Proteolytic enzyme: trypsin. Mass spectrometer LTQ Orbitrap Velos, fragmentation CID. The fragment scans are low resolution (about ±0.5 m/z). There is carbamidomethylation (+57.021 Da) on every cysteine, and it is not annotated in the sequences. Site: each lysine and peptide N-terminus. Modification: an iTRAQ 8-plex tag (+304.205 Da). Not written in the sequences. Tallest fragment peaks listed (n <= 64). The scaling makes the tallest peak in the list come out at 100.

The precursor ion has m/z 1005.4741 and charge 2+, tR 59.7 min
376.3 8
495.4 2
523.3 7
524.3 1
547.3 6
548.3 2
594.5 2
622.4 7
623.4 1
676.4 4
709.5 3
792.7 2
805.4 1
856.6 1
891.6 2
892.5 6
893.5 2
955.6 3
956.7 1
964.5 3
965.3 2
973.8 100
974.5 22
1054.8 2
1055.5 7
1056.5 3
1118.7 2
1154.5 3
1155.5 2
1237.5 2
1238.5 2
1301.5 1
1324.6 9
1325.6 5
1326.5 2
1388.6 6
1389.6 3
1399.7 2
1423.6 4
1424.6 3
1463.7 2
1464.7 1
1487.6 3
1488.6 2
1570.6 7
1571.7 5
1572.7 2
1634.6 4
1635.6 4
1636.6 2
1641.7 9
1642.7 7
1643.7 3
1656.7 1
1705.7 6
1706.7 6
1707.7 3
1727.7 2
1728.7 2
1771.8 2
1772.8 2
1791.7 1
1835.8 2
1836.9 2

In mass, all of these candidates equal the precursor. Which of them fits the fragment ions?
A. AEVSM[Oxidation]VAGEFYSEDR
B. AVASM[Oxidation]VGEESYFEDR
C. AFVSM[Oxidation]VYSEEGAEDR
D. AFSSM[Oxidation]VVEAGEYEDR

Chosen: C (AFVSM[Oxidation]VYSEEGAEDR). Matches (b and y ions) = 3 for A, 4 for B, 19 for C and 5 for D.

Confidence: 0.99
Peak identities:
- b1, 376.3
- b3, 622.4
- y9, 1055.5
- b2, 523.3
- y5, 547.3
- y8, 892.5
- y12, 1388.6
- y14, 1634.6
- y14 isotope, 1635.6
- y6, 676.4
- y12 isotope, 1389.6
- y10, 1154.5
- y9 isotope, 1056.5
- b6, 955.6
- y13, 1487.6
- b4, 709.5
- a2, 495.4
- a3, 594.5
- b7, 1118.7
- b14 isotope, 1836.9
- y8 isotope, 893.5
- b14, 1835.8
- y10 isotope, 1155.5
- y5 isotope, 548.3
- y13 isotope, 1488.6
- b3 isotope, 623.4
- b2 isotope, 524.3
- b6 isotope, 956.7